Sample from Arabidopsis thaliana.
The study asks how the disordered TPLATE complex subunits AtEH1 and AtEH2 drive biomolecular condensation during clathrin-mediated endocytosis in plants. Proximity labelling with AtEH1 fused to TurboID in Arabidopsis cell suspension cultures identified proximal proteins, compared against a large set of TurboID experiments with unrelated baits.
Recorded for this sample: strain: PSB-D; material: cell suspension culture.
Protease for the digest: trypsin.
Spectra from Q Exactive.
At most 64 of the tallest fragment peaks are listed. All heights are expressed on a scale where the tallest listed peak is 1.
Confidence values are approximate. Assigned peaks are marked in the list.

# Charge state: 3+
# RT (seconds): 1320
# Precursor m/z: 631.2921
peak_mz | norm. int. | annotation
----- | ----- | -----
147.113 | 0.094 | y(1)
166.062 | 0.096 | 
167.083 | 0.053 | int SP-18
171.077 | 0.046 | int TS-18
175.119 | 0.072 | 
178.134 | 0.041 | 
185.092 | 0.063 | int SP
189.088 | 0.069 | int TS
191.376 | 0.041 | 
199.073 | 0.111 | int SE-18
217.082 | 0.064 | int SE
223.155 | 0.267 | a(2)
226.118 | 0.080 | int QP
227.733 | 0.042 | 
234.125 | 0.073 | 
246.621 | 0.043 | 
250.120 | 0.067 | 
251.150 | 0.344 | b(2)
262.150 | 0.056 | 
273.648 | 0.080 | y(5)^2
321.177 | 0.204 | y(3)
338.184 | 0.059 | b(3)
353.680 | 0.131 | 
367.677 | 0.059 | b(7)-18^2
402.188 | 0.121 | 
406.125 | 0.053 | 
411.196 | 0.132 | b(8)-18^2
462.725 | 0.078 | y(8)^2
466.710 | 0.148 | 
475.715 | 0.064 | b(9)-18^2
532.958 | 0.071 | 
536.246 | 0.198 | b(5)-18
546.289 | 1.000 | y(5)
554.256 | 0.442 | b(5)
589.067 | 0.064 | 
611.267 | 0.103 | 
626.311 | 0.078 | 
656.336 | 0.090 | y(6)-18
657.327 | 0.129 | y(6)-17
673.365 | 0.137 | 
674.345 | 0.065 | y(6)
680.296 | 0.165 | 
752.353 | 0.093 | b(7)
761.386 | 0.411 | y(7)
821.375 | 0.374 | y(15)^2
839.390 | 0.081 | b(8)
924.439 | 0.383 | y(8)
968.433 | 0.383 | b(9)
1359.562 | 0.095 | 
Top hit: HISESPTSEYSQPQSSK
Chance of being right: 99%
Molecular formula: C79H122N22O32; Mass error: -2.7 ppm; Explained intensity: 76%; Bonds covered: 11 of 16; Neutral mass: 1890.854 Da; Order taken from the database: H1-I2, E4-S5, P6-T7, P13-Q14